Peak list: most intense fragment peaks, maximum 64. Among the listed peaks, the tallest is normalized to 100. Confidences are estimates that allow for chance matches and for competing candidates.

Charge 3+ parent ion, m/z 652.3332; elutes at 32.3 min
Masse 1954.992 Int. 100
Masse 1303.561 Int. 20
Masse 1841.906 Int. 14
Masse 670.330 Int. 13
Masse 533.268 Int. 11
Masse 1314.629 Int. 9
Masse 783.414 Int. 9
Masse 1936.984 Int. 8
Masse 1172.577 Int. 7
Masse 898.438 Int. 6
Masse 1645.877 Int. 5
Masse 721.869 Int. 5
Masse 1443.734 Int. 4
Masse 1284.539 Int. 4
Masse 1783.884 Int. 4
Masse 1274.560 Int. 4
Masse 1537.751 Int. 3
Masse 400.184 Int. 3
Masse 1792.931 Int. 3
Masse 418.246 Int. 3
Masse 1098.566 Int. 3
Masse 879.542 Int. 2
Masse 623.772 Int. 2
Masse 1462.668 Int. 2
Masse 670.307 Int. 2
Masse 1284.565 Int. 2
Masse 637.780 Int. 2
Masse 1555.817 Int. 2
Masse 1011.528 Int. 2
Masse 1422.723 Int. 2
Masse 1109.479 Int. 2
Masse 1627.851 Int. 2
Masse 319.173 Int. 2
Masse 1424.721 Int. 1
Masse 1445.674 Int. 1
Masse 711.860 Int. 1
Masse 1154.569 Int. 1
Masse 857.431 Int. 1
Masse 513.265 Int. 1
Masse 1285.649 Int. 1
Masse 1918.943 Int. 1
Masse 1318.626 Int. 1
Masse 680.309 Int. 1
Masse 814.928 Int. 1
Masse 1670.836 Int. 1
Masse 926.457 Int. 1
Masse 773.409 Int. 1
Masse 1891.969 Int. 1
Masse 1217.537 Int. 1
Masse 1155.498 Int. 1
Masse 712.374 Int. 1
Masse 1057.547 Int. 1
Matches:
  LGNN[+0.9840]LKSESIDIHDVSGR | medium, 65%
  LGN[+0.9840]NLKSESIDIHDVSGR | very low, 30%
Positional isomers that this scan does not fully resolve.
Observed mass: 1953.978 Da
Assignments (best match):
m/z 1954.992: p
m/z 1841.906: y17
m/z 670.330: y6
m/z 533.268: y5
m/z 1314.629: y12
m/z 783.414: y7
m/z 1172.577: b11
m/z 898.438: y8
m/z 721.869: y13^2
m/z 1537.751: b14
m/z 400.184: b4
m/z 418.246: y4
m/z 1098.566: y10
m/z 1555.817: y14
m/z 1011.528: y9
m/z 1422.723: b13
m/z 319.173: y3
m/z 1424.721: y13-H2O
m/z 711.860: b13^2
m/z 1154.569: b11-H2O
m/z 857.431: b8
m/z 513.265: b5
m/z 1285.649: b12
m/z 1670.836: y15
m/z 926.457: b9-H2O
m/z 1057.547: b10

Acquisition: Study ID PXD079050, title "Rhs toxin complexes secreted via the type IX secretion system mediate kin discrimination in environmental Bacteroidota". This sample is of Chryseobacterium nematophagum origin. Sample details: material: culture supernatant (secreted proteins); genotype: wild type; time: overnight culture; extract: TCA precipitation. Protease: trypsin. Which instrument? timsTOF HT.